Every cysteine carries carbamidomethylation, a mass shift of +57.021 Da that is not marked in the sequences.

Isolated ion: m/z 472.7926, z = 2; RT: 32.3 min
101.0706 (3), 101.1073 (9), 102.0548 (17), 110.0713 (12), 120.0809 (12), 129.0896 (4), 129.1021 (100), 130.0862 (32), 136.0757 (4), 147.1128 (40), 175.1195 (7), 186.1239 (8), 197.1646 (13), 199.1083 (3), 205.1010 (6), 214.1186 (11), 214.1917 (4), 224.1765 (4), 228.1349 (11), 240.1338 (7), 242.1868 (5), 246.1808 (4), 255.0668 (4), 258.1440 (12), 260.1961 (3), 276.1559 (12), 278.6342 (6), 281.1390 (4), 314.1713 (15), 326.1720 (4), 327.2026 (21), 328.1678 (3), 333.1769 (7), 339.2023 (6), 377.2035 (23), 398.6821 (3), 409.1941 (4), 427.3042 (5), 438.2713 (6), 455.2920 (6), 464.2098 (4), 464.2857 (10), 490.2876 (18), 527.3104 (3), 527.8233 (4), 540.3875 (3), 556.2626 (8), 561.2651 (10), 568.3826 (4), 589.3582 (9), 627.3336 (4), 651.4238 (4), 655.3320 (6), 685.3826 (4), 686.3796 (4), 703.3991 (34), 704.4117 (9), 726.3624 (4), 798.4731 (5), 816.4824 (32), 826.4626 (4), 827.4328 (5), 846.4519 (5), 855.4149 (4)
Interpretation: KLNVLTEK
ID confidence: 0.99
PTMs: none; Calculated mass: 943.5702 Da; Mass error: +0.4 ppm; Explained intensity: 67%; Bond coverage: 7 of 7; From protein: Myosin light chain kinase 3 (Mylk3, Q3UIZ8); Protein positions: 31-38; Taxon: Mus musculus; Neutral mass: 943.571 Da; Order not fixed by the main ion series: none
Annotation:
101.0706 3 ?
101.1073 9 a1
102.0548 17 immonium E
110.0713 12 ?
120.0809 12 ?
129.0896 4 ?
129.1021 100 y1-H2O
130.0862 32 y1-NH3
136.0757 4 ?
147.1128 40 y1
175.1195 7 ?
186.1239 8 NV-CO internal
197.1646 13 ?
199.1083 3 ?
205.1010 6 ?
214.1186 11 NV internal
214.1917 4 a2
224.1765 4 b2-H2O
228.1349 11 LN internal
240.1338 7 ?
242.1868 5 b2
246.1808 4 ?
255.0668 4 ?
258.1440 12 y2-H2O
260.1961 3 ?
276.1559 12 y2
278.6342 6 ?
281.1390 4 ?
314.1713 15 ?
326.1720 4 ?
327.2026 21 LNV internal
328.1678 3 ?
333.1769 7 ?
339.2023 6 b3-NH3
377.2035 23 y3
398.6821 3 ?
409.1941 4 ?
427.3042 5 ?
438.2713 6 b4-NH3
455.2920 6 ?
464.2098 4 ?
464.2857 10 ?
490.2876 18 y4
527.3104 3 ?
527.8233 4 ?
540.3875 3 a5
556.2626 8 ?
561.2651 10 ?
568.3826 4 b5
589.3582 9 y5
627.3336 4 ?
651.4238 4 b6-H2O
655.3320 6 ?
685.3826 4 y6-H2O
686.3796 4 y6-NH3
703.3991 34 y6
704.4117 9 ?
726.3624 4 ?
798.4731 5 b7
816.4824 32 y7
826.4626 4 ?
827.4328 5 ?
846.4519 5 ?
855.4149 4 ?

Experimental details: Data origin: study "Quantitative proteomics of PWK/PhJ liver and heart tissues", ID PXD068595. The sample comes from Mus musculus. The sample: strain: PWK/PhJ; material: heart. The peptides result from digestion with trypsin. Instrument: Orbitrap Exploris 480; fragmentation: HCD.